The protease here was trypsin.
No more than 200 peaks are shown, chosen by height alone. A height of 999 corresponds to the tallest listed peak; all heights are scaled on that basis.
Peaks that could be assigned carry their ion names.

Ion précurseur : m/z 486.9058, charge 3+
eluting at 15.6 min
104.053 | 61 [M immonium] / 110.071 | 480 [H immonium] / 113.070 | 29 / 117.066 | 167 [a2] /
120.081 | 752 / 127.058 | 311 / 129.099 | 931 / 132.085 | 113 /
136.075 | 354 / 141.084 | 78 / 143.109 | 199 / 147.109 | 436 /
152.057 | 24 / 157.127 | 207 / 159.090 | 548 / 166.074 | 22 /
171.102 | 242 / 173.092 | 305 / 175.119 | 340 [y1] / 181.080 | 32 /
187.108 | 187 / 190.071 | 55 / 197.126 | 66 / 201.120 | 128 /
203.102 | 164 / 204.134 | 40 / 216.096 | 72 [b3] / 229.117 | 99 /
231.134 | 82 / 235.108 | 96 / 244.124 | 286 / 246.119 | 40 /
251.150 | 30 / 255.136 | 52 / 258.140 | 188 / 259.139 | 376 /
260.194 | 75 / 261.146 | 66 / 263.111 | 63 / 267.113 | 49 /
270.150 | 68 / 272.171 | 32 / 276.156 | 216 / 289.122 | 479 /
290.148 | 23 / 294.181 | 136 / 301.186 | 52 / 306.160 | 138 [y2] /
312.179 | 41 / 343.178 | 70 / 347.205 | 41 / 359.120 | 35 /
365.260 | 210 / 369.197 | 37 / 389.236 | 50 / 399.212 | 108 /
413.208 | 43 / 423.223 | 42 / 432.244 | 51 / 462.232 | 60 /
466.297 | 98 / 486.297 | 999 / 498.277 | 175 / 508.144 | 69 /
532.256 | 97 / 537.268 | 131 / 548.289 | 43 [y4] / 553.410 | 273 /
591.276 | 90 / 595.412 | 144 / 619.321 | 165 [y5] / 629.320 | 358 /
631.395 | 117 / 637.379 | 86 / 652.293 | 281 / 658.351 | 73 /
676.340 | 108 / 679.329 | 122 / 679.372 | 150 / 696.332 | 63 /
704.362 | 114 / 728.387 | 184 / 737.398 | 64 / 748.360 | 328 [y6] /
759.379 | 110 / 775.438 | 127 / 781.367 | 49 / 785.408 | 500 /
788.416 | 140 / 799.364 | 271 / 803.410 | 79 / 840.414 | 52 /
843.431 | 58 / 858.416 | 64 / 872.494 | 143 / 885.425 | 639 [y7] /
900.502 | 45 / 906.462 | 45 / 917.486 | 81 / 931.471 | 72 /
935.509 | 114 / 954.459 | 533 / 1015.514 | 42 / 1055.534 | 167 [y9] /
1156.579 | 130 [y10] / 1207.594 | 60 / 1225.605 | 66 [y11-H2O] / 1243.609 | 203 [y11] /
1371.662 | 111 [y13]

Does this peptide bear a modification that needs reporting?
No, there is none to report.

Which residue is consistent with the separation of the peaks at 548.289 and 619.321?
Gap 71.032: alanine (A), residue mass 71.037.

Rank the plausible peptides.
  SGASTGIHEALEMR	0.99

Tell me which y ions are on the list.
y1, y2, y4, y5, y6, y7, y9, y10, y11 and y13.